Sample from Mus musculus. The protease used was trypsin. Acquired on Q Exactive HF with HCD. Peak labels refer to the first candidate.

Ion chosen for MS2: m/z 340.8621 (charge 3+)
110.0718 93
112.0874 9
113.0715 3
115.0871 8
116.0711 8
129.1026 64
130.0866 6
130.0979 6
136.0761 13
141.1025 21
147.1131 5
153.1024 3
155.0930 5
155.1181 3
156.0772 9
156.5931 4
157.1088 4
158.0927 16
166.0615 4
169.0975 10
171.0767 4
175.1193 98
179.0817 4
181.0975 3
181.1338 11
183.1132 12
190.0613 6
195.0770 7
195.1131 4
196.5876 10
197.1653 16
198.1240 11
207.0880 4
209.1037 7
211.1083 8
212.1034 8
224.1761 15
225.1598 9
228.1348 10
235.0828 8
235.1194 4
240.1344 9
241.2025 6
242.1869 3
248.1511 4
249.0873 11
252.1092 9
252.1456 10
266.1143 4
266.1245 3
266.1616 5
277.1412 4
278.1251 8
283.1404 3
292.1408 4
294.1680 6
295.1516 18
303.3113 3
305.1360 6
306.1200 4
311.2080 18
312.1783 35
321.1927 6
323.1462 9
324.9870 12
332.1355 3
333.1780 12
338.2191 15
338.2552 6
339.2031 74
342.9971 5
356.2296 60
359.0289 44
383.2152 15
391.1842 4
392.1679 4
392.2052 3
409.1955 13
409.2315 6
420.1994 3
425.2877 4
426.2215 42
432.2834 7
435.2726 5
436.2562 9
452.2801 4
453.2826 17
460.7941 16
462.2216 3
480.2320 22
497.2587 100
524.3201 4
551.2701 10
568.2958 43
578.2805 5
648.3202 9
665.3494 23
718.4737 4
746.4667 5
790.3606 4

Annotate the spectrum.
175.1193 (y(1) +R) | 312.1783 (y(2) +H) | 156.5931 (y(2)++) | 426.2215 (y(3) +N) | 497.2587 (y(4) +A) | 568.2958 (y(5) +A) | 665.3494 (y(6) +P) | 333.1780 (y(6)++) | 242.1869 (b(2) +KL) | 356.2296 (b(3) +N) | 453.2826 (b(4) +P) | 524.3201 (b(5) +A) | 157.1088 (y(1)-H2O) | 158.0927 (y(1)-NH3) | 294.1680 (y(2)-H2O) | 295.1516 (y(2)-NH3) | 409.1955 (y(3)-NH3) | 480.2320 (y(4)-NH3) | 551.2701 (y(5)-NH3) | 648.3202 (y(6)-NH3) | 224.1761 (b(2)-H2O) | 225.1598 (b(2)-NH3) | 338.2191 (b(3)-H2O) | 339.2031 (b(3)-NH3) | 435.2726 (b(4)-H2O) | 436.2562 (b(4)-NH3) | 425.2877 (a(4)) | 141.1025 (int(PA-CO)) | 169.0975 (int(PA)) | 212.1034 (int(NP)) | 228.1348 (int(LN)) | 240.1344 (int(PAA)) | 252.1092 (int(NH)) | 283.1404 (int(NPA)) | 323.1462 (int(ANH)) | 110.0718 (H immonium) | 112.0874 (R-NH3 immonium)

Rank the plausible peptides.
KLNPAANHR 0.99

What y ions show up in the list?
y1, y2, y3, y4, y5 and y6.

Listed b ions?
b2, b3, b4 and b5.